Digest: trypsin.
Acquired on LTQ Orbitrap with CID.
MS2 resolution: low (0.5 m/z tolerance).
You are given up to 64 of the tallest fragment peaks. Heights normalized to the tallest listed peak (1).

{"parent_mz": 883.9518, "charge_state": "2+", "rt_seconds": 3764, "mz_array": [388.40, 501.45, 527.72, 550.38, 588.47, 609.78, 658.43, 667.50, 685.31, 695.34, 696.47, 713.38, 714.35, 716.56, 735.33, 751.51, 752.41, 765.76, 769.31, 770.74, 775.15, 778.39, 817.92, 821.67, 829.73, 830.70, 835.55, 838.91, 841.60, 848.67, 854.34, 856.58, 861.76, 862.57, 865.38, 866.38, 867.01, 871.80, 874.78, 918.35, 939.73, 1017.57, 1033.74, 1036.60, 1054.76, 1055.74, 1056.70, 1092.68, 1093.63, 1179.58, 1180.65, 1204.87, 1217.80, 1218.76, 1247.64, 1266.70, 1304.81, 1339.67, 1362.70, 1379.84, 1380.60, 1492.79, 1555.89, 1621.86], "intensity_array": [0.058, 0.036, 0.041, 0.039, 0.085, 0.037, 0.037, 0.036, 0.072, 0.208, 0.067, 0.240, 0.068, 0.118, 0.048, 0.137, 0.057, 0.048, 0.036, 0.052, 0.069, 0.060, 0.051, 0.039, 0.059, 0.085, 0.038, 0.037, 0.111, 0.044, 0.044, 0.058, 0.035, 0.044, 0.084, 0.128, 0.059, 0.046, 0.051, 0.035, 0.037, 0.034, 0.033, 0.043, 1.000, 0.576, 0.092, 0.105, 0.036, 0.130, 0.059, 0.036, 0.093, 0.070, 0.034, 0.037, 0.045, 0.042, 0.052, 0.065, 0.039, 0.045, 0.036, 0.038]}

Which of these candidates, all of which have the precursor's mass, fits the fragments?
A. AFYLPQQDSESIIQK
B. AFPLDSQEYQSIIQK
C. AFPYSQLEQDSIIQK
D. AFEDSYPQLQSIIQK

D, sequence AFEDSYPQLQSIIQK. The counts of b and y ions that match are 9 for A, 10 for B, 9 for C and 18 for D.

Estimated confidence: 0.99
Fragment assignments: y3 388.40; y4 501.45; b5 550.38; y5 588.47; a6 685.31; b6-H2O 695.34; b6-H2O isotope 696.47; b6 713.38; b6 isotope 714.35; y6 716.56; y13(2+) 775.15; y7 829.73; y14(2+) 848.67; y8-H2O 939.73; y9 1054.76; y9 isotope 1055.74; b10 1179.58; b10 isotope 1180.65; y10 1217.80; y10 isotope 1218.76; b11 1266.70; y11 1304.81; b12-NH3 1362.70; b12 1379.84; b13 1492.79